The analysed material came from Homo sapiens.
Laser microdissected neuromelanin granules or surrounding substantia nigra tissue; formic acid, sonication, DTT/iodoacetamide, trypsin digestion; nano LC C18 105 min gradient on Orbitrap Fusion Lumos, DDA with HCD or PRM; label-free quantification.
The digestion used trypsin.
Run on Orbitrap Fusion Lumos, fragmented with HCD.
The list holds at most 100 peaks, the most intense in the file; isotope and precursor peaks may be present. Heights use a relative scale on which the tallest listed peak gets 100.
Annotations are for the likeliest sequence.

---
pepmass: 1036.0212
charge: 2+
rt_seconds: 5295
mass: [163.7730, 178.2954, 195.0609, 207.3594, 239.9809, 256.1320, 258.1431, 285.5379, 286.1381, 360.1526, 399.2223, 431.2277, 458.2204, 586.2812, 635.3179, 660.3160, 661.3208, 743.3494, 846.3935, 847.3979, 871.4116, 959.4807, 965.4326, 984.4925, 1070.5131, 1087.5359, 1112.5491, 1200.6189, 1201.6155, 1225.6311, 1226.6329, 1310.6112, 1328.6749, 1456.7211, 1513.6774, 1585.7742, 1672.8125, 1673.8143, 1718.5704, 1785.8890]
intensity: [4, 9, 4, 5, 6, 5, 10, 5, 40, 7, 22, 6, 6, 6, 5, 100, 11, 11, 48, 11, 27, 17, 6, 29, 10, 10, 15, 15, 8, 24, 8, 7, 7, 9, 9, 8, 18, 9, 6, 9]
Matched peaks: [(660.3160, "y6"), (846.3935, "y7 +W"), (959.4807, "y8 +L"), (1087.5359, "y9 +Q"), (1200.6189, "y10 +L"), (1328.6749, "y11 +Q"), (1456.7211, "y12 +Q"), (1585.7742, "y13 +E"), (1672.8125, "y14 +S"), (1785.8890, "y15 +L"), (286.1381, "b2 +[Carbamidomethyl]-VE"), (399.2223, "b3 +L"), (743.3494, "b6 +SEQ"), (871.4116, "b7 +Q"), (984.4925, "b8 +L"), (1112.5491, "b9 +Q"), (1225.6311, "b10 +L"), (458.2204, "y4-H2O"), (1070.5131, "y9-NH3"), (258.1431, "a2"), (661.3208, "y6 isotope"), (847.3979, "y7 isotope"), (1201.6155, "y10 isotope"), (1226.6329, "b10 isotope"), (1673.8143, "y14 isotope")]
Candidates:
- [Carbamidomethyl]-VELSEQQLQLWPSDVDK (70%)
- another sequence or form (30%)
Neutral mass: 2070.028 Da